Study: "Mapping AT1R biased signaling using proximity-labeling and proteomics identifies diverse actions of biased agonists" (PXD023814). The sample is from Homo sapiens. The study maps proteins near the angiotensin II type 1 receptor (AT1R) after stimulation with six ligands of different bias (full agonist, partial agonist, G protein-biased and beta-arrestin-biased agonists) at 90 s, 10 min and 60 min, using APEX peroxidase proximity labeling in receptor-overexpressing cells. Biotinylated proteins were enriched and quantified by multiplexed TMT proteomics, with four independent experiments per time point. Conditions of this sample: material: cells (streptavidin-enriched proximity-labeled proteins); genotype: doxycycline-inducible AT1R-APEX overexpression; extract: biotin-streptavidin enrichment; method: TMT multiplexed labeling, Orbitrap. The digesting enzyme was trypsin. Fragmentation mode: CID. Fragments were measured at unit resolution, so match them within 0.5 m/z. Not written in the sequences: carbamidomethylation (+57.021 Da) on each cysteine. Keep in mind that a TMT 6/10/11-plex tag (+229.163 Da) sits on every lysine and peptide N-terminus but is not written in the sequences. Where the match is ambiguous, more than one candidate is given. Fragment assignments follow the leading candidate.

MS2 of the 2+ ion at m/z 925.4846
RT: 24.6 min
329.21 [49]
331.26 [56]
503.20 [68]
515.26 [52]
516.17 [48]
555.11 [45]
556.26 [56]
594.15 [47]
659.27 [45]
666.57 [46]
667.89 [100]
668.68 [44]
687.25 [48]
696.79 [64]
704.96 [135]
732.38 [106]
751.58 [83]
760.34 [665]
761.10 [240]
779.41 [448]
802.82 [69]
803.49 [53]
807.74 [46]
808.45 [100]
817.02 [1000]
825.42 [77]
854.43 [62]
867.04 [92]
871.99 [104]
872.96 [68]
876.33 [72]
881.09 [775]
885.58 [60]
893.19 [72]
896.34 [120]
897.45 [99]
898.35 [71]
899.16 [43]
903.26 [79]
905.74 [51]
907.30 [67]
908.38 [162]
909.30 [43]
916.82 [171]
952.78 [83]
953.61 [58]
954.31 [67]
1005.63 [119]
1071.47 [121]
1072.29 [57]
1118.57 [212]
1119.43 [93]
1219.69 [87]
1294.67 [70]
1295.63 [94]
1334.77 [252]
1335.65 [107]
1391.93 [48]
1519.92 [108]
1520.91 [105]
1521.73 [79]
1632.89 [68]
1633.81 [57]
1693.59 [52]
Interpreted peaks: y3 +IQA 331.26, y7 732.38, y10 +PEL 1071.47, b5 779.41, b6 +P 876.33, b7 +E 1005.63, b8 +L 1118.57, b9 +T 1219.69, b10 +D 1334.77, b10^2 667.89, b11 +G 1391.93, b12 +Q 1519.92, b12^2 760.34, b13 +I 1632.89, b13^2 817.02, b14^2 +Q 881.09, a5 or b12-18^2 751.58, precursor-18^2 916.82, y10 M+1 1072.29, b8 M+1 1119.43, b10 M+1 1335.65, b12 M+1 1520.91, b13 M+1 1633.81
Suggested sequence: IHNANPELTDGQIQA
Assignment confidence: very high
Molecular formula: C76[13C]4H129N22[15N]O27; Theoretical neutral mass: 1848.9533 Da; Error: +0.7 ppm; Matched intensity: 62%; Backbone bonds with an ion: 10 of 14; Species: Homo sapiens; Neutral mass: 1848.955 Da